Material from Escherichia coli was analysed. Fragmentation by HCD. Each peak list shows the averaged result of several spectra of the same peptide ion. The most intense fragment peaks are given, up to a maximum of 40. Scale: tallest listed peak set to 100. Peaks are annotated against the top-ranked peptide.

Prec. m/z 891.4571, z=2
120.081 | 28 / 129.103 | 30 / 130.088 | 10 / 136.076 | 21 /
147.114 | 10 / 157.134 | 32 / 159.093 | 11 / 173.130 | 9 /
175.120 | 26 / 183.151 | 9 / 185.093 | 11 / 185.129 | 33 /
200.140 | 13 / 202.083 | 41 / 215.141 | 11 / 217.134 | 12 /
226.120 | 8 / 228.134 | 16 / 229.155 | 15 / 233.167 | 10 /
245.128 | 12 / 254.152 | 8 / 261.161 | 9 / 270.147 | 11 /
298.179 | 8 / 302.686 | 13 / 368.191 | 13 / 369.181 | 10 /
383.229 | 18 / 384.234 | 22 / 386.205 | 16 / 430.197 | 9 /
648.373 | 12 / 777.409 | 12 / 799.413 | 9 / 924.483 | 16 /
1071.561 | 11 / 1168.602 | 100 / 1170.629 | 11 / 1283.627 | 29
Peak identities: imm. F = 120.081, a2 = 157.134, y1 = 175.120, b2 = 185.129, int NI-CO = 200.140, int SN = 202.083, int NI = 228.134, y2-NH3 = 245.128, b3-H2O = 254.152, b4-H2O = 368.191, b4-NH3 = 369.181, b4 = 386.205, int SNID = 430.197, y6 = 648.373, y7 = 777.409, y14++ = 799.413, y8 = 924.483, y9 = 1071.561, y10 = 1168.602, y11 = 1283.627
Candidate peptides:
1. AISNIDPFFESSVLSR (prob. 99%)
Modified residues: none
Calculated mass: 1780.8996 Da
Share of listed intensity explained: 63%
Backbone bonds with an ion: 9 of 15
Source protein: Nitrite reductase (NADH) small subunit (nirD, P0A9I8)
Position in protein: 41-56
Organism: Escherichia coli